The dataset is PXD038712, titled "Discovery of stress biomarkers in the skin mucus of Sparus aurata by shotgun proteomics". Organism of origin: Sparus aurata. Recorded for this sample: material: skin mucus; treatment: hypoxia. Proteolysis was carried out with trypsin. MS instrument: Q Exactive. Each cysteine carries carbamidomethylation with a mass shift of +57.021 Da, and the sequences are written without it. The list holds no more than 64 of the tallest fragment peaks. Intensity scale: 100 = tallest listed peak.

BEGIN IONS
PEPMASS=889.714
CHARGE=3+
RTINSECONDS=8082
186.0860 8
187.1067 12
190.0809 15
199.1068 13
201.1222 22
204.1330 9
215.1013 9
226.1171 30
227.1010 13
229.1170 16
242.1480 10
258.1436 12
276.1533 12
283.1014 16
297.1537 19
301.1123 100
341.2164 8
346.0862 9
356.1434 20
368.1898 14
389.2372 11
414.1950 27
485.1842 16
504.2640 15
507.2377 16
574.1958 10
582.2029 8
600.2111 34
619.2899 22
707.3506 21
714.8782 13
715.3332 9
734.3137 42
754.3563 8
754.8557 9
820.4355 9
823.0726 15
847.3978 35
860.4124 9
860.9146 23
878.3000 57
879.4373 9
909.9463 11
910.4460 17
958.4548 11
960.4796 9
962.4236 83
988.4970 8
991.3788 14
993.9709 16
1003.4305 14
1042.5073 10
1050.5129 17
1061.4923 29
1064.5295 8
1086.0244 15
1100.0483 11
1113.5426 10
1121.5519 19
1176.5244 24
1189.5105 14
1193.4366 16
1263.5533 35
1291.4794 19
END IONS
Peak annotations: [(276.1533, "y_2 +EK"), (389.2372, "y_3 +L"), (504.2640, "y_4 +D"), (619.2899, "y_5 +D"), (734.3137, "y_6 +D"), (847.3978, "y_7 +L"), (962.4236, "y_8 +D"), (1061.4923, "y_9 +V"), (1176.5244, "y_10 +D"), (1263.5533, "y_11 +S"), (301.1123, "b_3 +DGQ"), (414.1950, "b_4 +L"), (1291.4794, "b_11"), (258.1436, "y_2-H2O"), (283.1014, "b_3-H2O"), (186.0860, "internal GQ"), (187.1067, "internal DV-CO"), (199.1068, "internal PE-CO"), (201.1222, "internal LS"), (215.1013, "internal DV"), (227.1010, "internal PE"), (229.1170, "internal DL"), (242.1480, "internal QL"), (346.0862, "internal DDD"), (356.1434, "internal PEE"), (485.1842, "internal PEEE"), (600.2111, "internal PEEED")]
Candidates: {"DGQLPEEEDYDLSDVDLDDDLEK": "99%"}
Modified residues: none
Molecular formula: C111H167N25O51
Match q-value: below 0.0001
Protein match: Protein disulfide-isomerase A6 (PDIA6, A0A671WDS1)
Species: Sparus aurata
Neutral mass: 2666.120 Da